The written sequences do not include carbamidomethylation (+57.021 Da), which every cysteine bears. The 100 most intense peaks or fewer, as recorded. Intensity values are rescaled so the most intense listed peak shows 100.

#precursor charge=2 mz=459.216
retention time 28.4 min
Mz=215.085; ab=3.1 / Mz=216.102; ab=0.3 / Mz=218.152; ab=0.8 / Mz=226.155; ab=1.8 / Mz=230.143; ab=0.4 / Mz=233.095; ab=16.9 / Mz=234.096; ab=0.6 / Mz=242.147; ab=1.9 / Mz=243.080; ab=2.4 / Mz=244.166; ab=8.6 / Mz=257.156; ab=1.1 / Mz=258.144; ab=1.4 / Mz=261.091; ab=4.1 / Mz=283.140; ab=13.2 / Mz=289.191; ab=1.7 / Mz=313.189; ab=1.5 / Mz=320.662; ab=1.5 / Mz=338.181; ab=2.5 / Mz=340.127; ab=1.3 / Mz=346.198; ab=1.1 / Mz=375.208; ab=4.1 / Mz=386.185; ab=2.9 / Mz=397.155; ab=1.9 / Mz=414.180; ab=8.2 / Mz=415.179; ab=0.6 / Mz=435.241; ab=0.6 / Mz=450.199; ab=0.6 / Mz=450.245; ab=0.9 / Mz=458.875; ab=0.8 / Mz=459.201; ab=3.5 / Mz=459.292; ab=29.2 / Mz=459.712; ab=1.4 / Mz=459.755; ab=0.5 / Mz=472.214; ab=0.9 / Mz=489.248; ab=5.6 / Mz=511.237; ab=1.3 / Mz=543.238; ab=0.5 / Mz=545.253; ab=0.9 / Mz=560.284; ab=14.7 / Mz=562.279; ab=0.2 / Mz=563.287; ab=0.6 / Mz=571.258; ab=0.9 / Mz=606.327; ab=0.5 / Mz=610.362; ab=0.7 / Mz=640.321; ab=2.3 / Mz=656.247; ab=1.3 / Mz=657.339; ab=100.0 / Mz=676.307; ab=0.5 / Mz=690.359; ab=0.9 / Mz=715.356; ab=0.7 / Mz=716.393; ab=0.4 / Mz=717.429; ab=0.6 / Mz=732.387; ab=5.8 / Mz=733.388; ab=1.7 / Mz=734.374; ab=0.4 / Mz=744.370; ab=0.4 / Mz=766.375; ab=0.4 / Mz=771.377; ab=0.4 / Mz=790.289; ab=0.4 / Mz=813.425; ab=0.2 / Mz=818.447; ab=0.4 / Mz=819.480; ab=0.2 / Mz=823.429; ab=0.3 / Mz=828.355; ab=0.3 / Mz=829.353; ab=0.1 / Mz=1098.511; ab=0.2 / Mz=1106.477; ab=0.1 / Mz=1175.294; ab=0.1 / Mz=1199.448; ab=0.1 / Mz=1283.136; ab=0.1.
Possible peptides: {"EMPANMPK": 0.99}
PTMs: none
Formula: C38H64N10O12S2
Explained intensity: 72%
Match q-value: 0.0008
Order not shown by the fragments: E1-M2, P7-K8
Explained peaks:
m/z 244.166: y2
m/z 375.208: y3
m/z 489.248: y4
m/z 560.284: y5
m/z 657.339: y6
m/z 261.091: b2
m/z 226.155: y2-H2O
m/z 472.214: y4-NH3
m/z 640.321: y6-NH3
m/z 320.662: y6-NH3^2+
m/z 386.185: y7-NH3^2+
m/z 243.080: b2-H2O
m/z 340.127: b3-H2O
m/z 656.247: b6-H2O
m/z 233.095: a2
m/z 283.140: int PAN
m/z 414.180: int MPAN
m/z 511.237: int PANMP
m/z 234.096: a2 M+1
m/z 415.179: int MPAN M+1

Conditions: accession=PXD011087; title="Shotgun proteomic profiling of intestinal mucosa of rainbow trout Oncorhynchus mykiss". The sample material stems from Oncorhynchus mykiss. Recorded for this sample: material: posterior intestinal mucosa; treatment: mock exposure (sterile tryptic soya broth); time: 3 days post exposure; extract: FASP tryptic digest. Peptides were generated by digestion with trypsin. Instrument of acquisition: TripleTOF 5600.